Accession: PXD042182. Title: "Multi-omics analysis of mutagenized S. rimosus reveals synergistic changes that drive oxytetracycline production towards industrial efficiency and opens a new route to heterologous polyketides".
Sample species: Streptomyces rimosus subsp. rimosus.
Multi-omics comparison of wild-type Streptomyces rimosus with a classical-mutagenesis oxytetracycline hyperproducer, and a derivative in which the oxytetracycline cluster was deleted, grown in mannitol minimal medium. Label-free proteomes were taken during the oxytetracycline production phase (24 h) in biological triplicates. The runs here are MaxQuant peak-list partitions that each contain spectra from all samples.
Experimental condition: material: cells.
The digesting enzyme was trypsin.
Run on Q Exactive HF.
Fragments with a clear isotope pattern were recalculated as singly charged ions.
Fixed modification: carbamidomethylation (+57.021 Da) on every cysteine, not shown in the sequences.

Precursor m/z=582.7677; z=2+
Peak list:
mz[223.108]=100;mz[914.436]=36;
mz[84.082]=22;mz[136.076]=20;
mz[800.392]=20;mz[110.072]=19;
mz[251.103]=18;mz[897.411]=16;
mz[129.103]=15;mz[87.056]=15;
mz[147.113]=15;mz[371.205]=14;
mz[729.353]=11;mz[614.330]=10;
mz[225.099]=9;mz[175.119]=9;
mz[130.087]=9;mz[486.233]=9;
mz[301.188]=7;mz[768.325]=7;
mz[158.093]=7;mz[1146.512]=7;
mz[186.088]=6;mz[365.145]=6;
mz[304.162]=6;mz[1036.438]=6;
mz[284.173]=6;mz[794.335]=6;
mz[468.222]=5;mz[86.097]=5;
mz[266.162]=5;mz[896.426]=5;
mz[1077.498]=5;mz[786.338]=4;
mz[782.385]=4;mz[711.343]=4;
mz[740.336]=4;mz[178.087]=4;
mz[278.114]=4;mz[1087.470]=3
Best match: SYNADKDSHK (99%)
Mods: none | Elemental formula: C48H73N15O19 | Error: +0.1 ppm | Matched intensity: 87% | Backbone bonds with an ion: 9 of 9 | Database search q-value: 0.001 | Protein: Oligopeptide-binding protein OppA (oppA2, A0ABY3YZP0) | Protein positions: 385-394 | Protein's organism: Streptomyces rimosus | Observed mass: 1163.521 Da | Residues the ladder does not order: none
Annotated peaks: a2 (223.11), y8 (914.44), immonium K-17 (84.08), immonium Y (136.08), y7 (800.39), immonium H (110.07), b2 (251.10), y8-17 (897.41), y1-18 (129.10), immonium N (87.06), y1 (147.11), y3 (371.21), y6 (729.35), y5 (614.33), internal-SH (225.10), y1-17 (130.09), y4 (486.23), internal-NA-28 (158.09), internal-NA (186.09), b3 (365.15), y2 (284.17), b7 (794.34), y4-18 (468.22), y2-18 (266.16), y8-18 (896.43), y9 (1077.50), y7-18 (782.39), y6-18 (711.34), internal-YN (278.11)